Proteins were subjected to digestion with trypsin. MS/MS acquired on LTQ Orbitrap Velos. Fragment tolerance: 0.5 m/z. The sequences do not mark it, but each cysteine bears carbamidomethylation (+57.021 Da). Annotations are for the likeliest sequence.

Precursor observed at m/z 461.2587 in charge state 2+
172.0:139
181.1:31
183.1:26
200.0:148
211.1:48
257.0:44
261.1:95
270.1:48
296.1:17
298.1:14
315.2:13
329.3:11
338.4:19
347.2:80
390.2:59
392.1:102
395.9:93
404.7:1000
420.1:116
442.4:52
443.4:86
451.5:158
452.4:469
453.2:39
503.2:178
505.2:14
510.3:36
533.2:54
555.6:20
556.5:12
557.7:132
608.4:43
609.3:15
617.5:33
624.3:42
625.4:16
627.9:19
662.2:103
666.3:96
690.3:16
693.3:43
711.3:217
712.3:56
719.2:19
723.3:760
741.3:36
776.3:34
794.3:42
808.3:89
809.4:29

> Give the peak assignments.
y1 181.1, y2 296.1, y4 510.3, y5 624.3, y6 711.3, y7 808.3, y7^2+ 404.7, b2 211.1, b7 741.3, y3-NH3 392.1, y6-H2O 693.3, y7-H2O^2+ 395.9, b6-H2O 608.4, b7-H2O 723.3, a2 183.1, a3 270.1, p-H2O^2+ 452.4, y5 isotope 625.4, y6 isotope 712.3, y7 isotope 809.4

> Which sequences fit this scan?
LPSNTLDR[Label:13C(6)] (confident)

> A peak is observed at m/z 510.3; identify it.
For m/z 510.3, the assignment is y4: the last 4 residues (TLDR), charge 1+.

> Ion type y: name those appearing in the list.
y1, y2, y4, y5, y6 and y7.